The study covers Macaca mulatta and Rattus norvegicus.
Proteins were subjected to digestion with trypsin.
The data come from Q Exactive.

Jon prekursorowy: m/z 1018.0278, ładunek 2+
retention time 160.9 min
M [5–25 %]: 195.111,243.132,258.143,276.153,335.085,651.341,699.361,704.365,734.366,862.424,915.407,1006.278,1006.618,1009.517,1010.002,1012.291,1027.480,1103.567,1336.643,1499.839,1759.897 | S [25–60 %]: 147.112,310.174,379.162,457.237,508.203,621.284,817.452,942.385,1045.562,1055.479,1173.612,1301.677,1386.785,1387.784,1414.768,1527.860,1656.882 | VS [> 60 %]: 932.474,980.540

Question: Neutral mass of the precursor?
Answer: By the relation M = (m/z − 1.00728) × 2, M is 2034.041 Da.

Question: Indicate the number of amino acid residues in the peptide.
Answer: Length: 17 residues.

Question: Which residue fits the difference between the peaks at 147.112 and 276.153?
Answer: Delta = 129.041; match: glutamate (E) (residue mass 129.043).

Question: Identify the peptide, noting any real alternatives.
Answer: RLEAAYLDLQQILECEK
Probability: 99%

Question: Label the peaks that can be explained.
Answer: 147.11 y1 | 243.13 internal LE | 258.14 y2-H2O | 276.15 y2 | 379.16 y3 | 508.20 y4 | 621.28 y5 | 651.34 b11^2 | 699.36 b12-NH3^2 | 704.37 b6 | 734.37 y6 | 817.45 b7 | 862.42 y7 | 932.47 b8 | 1009.52 p-NH3^2 | 1045.56 b9 | 1103.57 y9 | 1173.61 b10 | 1301.68 b11 | 1414.77 b12 | 1499.84 a13 | 1527.86 b13 | 1656.88 b14 | 1759.90 b15

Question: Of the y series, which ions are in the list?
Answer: y1, y2, y3, y4, y5, y6, y7 and y9.

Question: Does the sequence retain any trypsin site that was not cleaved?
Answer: Cleavage was missed after R1, for a total of 1.

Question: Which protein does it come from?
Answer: Tubulin-specific chaperone A (TBCA, H9EXE9, Macaca mulatta), residues 70 to 86 (shared; other genes: 1).